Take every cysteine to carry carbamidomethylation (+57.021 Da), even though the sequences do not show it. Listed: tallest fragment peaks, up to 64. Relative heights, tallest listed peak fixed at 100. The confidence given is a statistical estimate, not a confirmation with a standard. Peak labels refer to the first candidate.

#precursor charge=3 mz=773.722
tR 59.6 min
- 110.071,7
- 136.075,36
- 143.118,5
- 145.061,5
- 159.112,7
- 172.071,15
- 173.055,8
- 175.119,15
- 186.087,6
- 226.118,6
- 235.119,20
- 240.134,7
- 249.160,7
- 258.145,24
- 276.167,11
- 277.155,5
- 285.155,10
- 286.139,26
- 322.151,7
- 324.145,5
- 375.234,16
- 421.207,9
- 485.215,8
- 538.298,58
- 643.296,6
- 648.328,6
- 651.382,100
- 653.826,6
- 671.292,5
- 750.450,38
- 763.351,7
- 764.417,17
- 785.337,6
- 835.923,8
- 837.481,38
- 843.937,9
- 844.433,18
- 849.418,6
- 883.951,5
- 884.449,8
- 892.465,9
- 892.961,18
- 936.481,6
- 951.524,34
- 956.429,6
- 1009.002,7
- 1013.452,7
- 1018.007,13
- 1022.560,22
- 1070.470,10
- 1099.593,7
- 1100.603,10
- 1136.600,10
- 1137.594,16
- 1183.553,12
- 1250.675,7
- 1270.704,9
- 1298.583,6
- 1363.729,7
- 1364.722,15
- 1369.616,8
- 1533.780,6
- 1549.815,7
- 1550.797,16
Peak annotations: y1 +R = 175.119; y2 +T = 276.167; y3 +V = 375.234; y4 +Y = 538.298; y5 +I = 651.382; y6 +V = 750.450; y7 +S = 837.481; y8 +N = 951.524; y9 +A = 1022.560; y10 +N = 1136.600; y12 +N[Deamidated]L = 1364.722; y13 +W = 1550.797; y14++ +H = 844.433; y15++ +P = 892.961; y16++ +S = 936.481; y17++ +Y = 1018.007; b2 +NG = 172.071; b3 +I = 285.155; b9 = 1070.470; b10 +L = 1183.553; y13-NH3 = 1533.780; y14-NH3++ = 835.923; y15-H2O++ = 883.951; y15-NH3++ = 884.449; y17-H2O++ = 1009.002; internal-NA = 186.087; internal-PH = 235.119; internal-IY-CO = 249.160; internal-IY = 277.155; internal-SPH = 322.151; internal-HW = 324.145; internal-GIYS = 421.207; internal-YSPH = 485.215; internal-PHWN[Deamidated]LN = 763.351; imm. H = 110.071; imm. Y = 136.075
Likeliest peptide: NGIYSPHWN[Deamidated]LNANSVIYVTR, 0.75; NGIYSPHWNLN[Deamidated]ANSVIYVTR, 0.05; N[Deamidated]GIYSPHWNLNANSVIYVTR, 0.05
Neutral mass: 2318.144 Da

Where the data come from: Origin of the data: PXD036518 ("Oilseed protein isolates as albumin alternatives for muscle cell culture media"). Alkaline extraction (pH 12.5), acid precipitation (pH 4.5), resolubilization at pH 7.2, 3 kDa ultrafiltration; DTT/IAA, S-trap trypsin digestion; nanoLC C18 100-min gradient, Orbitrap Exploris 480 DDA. Recorded for this sample: organism: Glycine max; material: soybean protein isolate; extract: alkaline extraction, acid precipitation, soluble at pH 7.2, ultrafiltration 3 kDa. Peptides were generated by digestion with trypsin. Spectra were acquired by HCD fragmentation; the instrument was Orbitrap Exploris 480.